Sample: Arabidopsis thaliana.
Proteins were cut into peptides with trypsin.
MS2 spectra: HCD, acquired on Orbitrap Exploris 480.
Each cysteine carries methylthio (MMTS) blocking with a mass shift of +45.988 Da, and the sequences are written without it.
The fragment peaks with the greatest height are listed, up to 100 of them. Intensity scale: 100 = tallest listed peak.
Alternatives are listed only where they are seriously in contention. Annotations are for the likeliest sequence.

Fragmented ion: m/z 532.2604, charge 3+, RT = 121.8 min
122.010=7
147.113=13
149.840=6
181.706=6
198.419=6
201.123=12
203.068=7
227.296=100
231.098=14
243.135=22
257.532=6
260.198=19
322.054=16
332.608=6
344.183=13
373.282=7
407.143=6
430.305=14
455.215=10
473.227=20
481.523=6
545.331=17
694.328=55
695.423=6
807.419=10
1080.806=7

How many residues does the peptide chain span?
It contains 14 residues.

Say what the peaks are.
* 147.113 = y1
* 260.198 = y2
* 373.282 = y3
* 430.305 = y4
* 545.331 = y5
* 694.328 = y6
* 807.419 = y7
* 243.135 = b2
* 344.183 = b3
* 473.227 = b4
* 455.215 = b4-H2O
* 201.123 = internal-LS
* 203.068 = internal-SD
* 231.098 = internal-ET
* 322.054 = internal-CDG

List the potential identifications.
IETELSDICDGILK - almost certain, 99%